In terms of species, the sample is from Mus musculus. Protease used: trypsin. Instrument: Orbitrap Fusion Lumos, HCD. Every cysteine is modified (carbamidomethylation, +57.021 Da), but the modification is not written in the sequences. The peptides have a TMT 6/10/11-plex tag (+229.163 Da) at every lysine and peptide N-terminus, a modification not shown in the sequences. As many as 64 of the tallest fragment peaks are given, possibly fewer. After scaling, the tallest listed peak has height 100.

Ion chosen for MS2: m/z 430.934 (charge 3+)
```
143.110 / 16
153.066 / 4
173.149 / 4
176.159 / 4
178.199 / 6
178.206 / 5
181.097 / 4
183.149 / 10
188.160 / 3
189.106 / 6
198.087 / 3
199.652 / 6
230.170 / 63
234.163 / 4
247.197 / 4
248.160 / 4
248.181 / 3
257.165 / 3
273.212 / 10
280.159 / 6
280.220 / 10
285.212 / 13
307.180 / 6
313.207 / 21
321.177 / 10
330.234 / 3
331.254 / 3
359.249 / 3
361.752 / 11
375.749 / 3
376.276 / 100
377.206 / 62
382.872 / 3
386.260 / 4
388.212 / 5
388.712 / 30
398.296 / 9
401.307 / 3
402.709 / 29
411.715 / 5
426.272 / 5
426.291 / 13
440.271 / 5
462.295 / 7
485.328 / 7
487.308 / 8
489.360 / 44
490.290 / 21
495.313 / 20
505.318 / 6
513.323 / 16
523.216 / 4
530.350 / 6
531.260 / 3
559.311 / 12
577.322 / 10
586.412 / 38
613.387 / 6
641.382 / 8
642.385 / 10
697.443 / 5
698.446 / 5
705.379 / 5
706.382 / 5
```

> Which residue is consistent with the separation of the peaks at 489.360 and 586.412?
Between the peaks lies a gap of 97.052, matching proline (P), for which the residue mass is 97.053.

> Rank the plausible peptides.
M[Oxidation]LSQPLK 99%

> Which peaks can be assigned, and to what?
y1 (376.276), tag ion (230.170), b1 (377.206), y2 (489.360), y3 (586.412), b2 (490.290), b3-CH4SO (513.323), b2-CH4SO (426.291), b3-H2O (559.311), b3 (577.322), b4-CH4SO (641.382), a2 (462.295), y4-NH3 (697.443), b4 (705.379), y1-NH3 (359.249)

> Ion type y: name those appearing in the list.
y1, y2 and y3.

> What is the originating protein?
Serine hydroxymethyltransferase, cytosolic (Shmt1, P50431), residues 15 to 21.

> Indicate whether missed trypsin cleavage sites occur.
It has none.